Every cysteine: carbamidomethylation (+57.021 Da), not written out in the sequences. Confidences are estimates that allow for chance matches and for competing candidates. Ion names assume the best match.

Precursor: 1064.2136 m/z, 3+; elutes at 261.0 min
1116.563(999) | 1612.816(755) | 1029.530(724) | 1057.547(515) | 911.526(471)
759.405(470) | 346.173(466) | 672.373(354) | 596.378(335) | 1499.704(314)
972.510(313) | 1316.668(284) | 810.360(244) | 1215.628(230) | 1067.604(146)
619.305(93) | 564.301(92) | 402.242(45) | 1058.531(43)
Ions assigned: 672.373 -> y7, 759.405 -> y8, 972.510 -> y11, 1029.530 -> y12, 1116.563 -> y13, 1215.628 -> y14, 1316.668 -> y15, 564.301 -> b5, 619.305 -> b11^2, 1499.704 -> b13, 1612.816 -> b14, 1058.531 -> prec-NH3^3
Plausible peptides: {"(pyro)-QPLELTESVEKFDIYVTVSGGGVSGQAGAIR": "90%"}
Modifications: cyclisation to pyroglutamate on the N-terminus
Formula: C141H224N36O48
Calculated monoisotopic mass: 3189.6194 Da
Precursor error: -0.1 ppm
Intensity explained: 68%
Bonds covered: 11 of 30
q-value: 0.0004
Protein's organism: Pseudomonas putida
Measured neutral mass: 3189.619 Da
Residues whose order the peaks leave open: Q1-L5, T6-K11, F12-D13, Y15-V16, G21-V23, G25-R31

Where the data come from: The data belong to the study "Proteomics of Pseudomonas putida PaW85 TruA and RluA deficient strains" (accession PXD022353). Sample source (organism): Pseudomonas putida KT2440. Sample conditions: strain: PaW85 (KT2440 isogenic); material: whole cells; genotype: rluA deletion; medium: M9 glucose + casamino acids; time: mid-log phase. Digestion of the proteins employed trypsin. What were the spectra measured on? LTQ Orbitrap XL.